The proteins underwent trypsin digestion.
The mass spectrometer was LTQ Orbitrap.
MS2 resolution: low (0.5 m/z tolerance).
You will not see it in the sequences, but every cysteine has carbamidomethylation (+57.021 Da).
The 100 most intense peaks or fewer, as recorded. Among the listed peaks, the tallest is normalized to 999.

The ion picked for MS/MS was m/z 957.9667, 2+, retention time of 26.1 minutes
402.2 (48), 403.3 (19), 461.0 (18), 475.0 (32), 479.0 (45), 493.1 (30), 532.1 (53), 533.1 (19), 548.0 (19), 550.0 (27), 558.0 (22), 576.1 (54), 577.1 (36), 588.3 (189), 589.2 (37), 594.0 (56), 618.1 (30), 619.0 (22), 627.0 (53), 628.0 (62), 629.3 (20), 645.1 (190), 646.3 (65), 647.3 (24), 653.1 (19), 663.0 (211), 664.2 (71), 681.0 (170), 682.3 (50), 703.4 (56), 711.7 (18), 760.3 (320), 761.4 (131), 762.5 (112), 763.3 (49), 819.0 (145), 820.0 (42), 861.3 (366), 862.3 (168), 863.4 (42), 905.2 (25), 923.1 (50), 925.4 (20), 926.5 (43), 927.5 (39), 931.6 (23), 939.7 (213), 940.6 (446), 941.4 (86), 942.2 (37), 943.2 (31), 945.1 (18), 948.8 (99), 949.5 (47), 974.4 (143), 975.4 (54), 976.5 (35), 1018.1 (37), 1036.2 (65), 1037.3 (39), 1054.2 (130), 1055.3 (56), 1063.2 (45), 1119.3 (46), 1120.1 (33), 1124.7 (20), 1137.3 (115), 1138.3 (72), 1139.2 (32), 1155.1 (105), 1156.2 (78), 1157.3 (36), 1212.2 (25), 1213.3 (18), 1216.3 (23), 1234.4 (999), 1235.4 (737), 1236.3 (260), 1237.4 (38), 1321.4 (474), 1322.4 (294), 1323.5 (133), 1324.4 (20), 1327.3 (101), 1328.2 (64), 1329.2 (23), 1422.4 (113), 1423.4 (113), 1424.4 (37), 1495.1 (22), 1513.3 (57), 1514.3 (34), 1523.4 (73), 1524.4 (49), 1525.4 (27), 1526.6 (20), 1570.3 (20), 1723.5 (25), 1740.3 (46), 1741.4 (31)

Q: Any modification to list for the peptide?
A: Negative.

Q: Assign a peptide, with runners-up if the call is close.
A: YDITTSPYLTGDWGGLR
Confidence: 0.99

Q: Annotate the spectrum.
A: 475.0: b4-H2O, 493.1: b4, 576.1: b5-H2O, 588.3: y5, 589.2: y5 iso1, 594.0: b5, 663.0: b6-H2O, 664.2: b6-H2O iso1, 681.0: b6, 760.3: y7, 761.4: y7 iso1, 819.0: y15++, 861.3: y8, 862.3: y8 iso1, 923.1: b8-H2O, 948.8: prec-H2O++, 974.4: y9, 975.4: y9 iso1, 1036.2: b9-H2O, 1037.3: b9-H2O iso1, 1054.2: b9, 1055.3: b9 iso1, 1119.3: y10-H2O, 1120.1: y10-H2O iso1, 1137.3: y10, 1138.3: y10 iso1, 1155.1: b10, 1156.2: b10 iso1, 1216.3: y11-H2O, 1234.4: y11, 1235.4: y11 iso1, 1321.4: y12, 1322.4: y12 iso1, 1327.3: b12, 1328.2: b12 iso1, 1422.4: y13, 1423.4: y13 iso1, 1513.3: b13, 1514.3: b13 iso1, 1523.4: y14, 1524.4: y14 iso1